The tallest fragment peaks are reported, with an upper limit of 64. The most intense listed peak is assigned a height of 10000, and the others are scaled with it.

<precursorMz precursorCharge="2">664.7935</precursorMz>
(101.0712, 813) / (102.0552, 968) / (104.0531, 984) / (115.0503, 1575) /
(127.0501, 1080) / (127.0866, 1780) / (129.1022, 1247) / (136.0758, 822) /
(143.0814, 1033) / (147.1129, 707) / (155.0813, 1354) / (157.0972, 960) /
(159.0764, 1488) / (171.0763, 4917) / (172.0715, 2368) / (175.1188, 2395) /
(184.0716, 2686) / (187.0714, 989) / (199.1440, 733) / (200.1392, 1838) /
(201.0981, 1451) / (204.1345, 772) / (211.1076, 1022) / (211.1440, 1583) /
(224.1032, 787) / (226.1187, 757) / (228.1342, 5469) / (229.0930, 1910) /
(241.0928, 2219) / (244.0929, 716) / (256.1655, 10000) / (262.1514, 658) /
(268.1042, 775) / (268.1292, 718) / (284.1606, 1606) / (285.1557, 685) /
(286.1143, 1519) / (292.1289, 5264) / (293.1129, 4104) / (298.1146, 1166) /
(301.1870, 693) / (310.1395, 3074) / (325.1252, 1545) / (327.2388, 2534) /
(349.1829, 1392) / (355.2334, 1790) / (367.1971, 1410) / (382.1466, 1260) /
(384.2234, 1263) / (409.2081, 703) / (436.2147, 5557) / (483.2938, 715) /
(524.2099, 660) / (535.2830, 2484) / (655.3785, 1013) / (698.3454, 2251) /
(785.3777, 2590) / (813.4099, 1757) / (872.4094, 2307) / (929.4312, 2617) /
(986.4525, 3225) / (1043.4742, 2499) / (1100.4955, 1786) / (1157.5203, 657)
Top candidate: GGGGGGGGSSYVSSSR
Confidence: confident, 99%
Modifications: none | Monoisotopic mass: 1327.5753 Da | Backbone bonds with an ion: 14 of 15 | From protein: Keratin, type II cytoskeletal 1b (Krt77, Q6IFZ6) | Protein's organism: Mus musculus
Assignments: 115.0503: b_2, 136.0758: imm. Y, 172.0715: b_3, 175.1188: y_1, 201.0981: a_4, 229.0930: b_4, 262.1514: y_2, 268.1042: b_5-H2O, 286.1143: b_5, 325.1252: b_6-H2O, 349.1829: y_3, 382.1466: b_7-H2O, 436.2147: y_4, 535.2830: y_5, 698.3454: y_6, 785.3777: y_7, 872.4094: y_8, 929.4312: y_9, 986.4525: y_10, 1043.4742: y_11, 1100.4955: y_12, 1157.5203: y_13

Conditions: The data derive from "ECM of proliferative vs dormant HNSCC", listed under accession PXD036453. Species in the dataset: Homo sapiens and Mus musculus. Sample conditions: strain: HEp3; material: tumor xenograft; health: head and neck squamous cell carcinoma; tumor state: dormant; extract: decellularized ECM-enriched insoluble fraction. Proteins were cut into peptides with trypsin. Spectra from LTQ Orbitrap Velos.